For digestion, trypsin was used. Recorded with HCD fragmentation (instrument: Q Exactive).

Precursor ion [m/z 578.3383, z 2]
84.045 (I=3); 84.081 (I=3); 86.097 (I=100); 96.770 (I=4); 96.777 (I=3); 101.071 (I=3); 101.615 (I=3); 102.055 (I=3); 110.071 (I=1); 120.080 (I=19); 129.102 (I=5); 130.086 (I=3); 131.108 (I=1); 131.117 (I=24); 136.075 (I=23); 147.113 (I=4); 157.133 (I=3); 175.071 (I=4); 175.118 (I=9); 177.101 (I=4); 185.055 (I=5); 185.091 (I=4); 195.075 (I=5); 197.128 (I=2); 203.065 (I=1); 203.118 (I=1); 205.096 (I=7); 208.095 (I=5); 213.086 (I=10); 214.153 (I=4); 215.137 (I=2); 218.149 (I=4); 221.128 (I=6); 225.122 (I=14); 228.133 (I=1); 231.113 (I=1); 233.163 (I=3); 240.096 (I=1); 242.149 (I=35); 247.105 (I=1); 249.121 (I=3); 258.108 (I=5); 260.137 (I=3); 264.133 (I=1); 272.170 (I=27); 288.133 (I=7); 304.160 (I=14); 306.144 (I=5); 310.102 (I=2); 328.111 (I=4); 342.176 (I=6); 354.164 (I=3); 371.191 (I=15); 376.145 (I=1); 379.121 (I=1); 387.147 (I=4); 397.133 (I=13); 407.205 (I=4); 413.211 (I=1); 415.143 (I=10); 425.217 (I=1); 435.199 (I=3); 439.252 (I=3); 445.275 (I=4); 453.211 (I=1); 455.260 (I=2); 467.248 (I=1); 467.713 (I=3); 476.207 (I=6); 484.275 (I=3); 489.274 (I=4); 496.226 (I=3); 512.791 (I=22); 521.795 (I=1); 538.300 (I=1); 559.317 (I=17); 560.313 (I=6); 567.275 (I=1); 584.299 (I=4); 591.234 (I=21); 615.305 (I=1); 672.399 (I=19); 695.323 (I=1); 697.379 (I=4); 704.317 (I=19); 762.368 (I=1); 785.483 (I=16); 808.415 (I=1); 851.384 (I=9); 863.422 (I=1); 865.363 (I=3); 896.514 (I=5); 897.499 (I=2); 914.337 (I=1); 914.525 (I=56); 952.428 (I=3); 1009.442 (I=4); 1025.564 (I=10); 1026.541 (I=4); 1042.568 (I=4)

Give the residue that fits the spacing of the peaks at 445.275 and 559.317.
The observed gap, 114.042, agrees with the residue mass of asparagine (N), 114.043.

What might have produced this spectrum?
IQELINNIAK [firm]

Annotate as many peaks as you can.
- 86.097: immonium L/I
- 914.525: y8
- 242.149: b2
- 512.791: y9-H2O^2
- 672.399: y6
- 559.317: y5
- 785.483: y7
- 371.191: b3
- 225.122: b2-NH3
- 1025.564: y9-NH3
- 342.176: internal INN
- 129.102: y1-H2O
- 258.108: internal QE
- 896.514: y8-H2O
- 147.113: y1
- 214.153: a2
- 218.149: y2
- 445.275: y4
- 354.164: b3-NH3
- 102.055: immonium E
- 84.045: immonium E-H2O
- 101.071: immonium Q
- 84.081: immonium K-NH3
- 484.275: b4
- 130.086: y1-NH3
- 897.499: y8-NH3
- 455.260: internal LINN
- 808.415: b7-NH3
- 413.211: internal NNIA
- 240.096: internal QE-H2O
- 467.248: b4-NH3
- 521.795: y9^2
- 228.133: internal IN

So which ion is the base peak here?
m/z 86.097 corresponds to immonium L/I, i.e. the immonium ion of leucine or isoleucine.

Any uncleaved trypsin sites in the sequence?
Count: 0.

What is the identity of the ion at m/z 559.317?
The peak at m/z 559.317 comes from y5, that is, the last 5 residues (NNIAK), charge 1+.